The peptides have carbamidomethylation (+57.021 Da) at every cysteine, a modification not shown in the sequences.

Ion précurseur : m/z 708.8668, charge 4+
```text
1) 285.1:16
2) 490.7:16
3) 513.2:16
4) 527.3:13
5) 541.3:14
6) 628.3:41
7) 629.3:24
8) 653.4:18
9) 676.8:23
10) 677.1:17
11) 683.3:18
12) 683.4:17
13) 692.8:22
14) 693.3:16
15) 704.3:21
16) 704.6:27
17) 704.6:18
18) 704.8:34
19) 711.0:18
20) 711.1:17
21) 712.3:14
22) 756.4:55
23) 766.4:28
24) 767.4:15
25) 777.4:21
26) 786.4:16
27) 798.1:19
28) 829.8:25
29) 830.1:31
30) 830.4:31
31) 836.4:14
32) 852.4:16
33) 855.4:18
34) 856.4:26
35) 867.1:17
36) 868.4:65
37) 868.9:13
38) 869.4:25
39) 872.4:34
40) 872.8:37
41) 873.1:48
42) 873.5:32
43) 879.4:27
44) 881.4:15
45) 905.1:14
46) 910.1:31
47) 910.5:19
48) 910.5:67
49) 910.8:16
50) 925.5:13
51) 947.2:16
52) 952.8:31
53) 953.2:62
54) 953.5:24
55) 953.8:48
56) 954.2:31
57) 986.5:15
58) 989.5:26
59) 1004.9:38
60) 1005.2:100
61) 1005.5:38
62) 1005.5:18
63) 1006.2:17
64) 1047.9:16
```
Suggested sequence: EAEIKN[Deamidated]GRLAMIGM[Oxidation]FGLEVQSHVTGK [possible] / EAEIKN[Deamidated]GRLAM[Oxidation]IGMFGLEVQSHVTGK [unlikely]
The fragments leave the site open.
Assigned peaks for the first candidate: {"541.3": "y5+", "628.3": "y6+", "756.4": "y7+", "855.4": "y8+", "692.8": "b13++", "766.4": "b14++", "868.4": "b16++", "925.5": "b17++", "989.5": "b18++", "881.4": "b8-H2O+", "704.6": "prec-H2O++++"}

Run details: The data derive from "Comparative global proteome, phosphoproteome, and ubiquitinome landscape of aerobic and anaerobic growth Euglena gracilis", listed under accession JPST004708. In terms of species, the sample is from Euglena gracilis. The sample: strain: NIES-48; material: cells; treatment: aerobic; medium: nitrogen-free modified Cramer-Myers medium pH 3.5; extract: K-epsilon-GG ubiquitin remnant peptide enrichment; method: timsTOF HT, 60 min gradient, DDA. Peptides were produced with trypsin as the protease. MS2 resolution: low (0.5 m/z tolerance).